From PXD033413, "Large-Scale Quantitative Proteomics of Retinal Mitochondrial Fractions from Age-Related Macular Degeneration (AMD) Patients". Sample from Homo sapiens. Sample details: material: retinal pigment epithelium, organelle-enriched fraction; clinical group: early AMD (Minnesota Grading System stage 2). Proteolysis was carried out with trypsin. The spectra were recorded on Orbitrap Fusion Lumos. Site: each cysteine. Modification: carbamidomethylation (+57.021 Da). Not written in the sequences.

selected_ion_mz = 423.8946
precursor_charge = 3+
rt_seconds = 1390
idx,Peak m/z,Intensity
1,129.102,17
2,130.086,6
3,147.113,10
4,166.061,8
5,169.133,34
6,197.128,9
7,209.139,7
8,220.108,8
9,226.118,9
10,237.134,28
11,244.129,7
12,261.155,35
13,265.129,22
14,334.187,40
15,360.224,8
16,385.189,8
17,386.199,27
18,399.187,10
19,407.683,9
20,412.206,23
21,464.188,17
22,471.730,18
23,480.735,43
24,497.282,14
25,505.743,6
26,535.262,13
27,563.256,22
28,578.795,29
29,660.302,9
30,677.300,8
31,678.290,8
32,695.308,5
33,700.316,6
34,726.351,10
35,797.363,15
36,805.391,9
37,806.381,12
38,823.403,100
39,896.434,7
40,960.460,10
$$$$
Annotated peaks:
147.113  y1
261.155  y2
360.224  y3
497.282  y4
726.351  y6
823.403  y7
412.206  y7^2
960.460  y8
480.735  y8^2
578.795  y10^2
386.199  y10^3
129.102  y1-18
130.086  y1-17
244.129  y2-17
805.391  y7-18
806.381  y7-17
471.730  y8-18^2
169.133  internal PV-28
197.128  internal PV
209.139  internal VH-28
237.134  internal VH
334.187  internal PVH
464.188  internal HPND
563.256  internal PNDHV
677.300  internal PNDHVN
Hits: {"IPVHPNDHVNK": "99%"}
Modified residues: none | Elemental formula: C56H88N18O16 | Monoisotopic mass: 1268.6626 Da | Error: -0.5 ppm | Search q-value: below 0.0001 | Observed mass: 1268.662 Da | Residues whose order the peaks leave open: P2-V3, N6-D7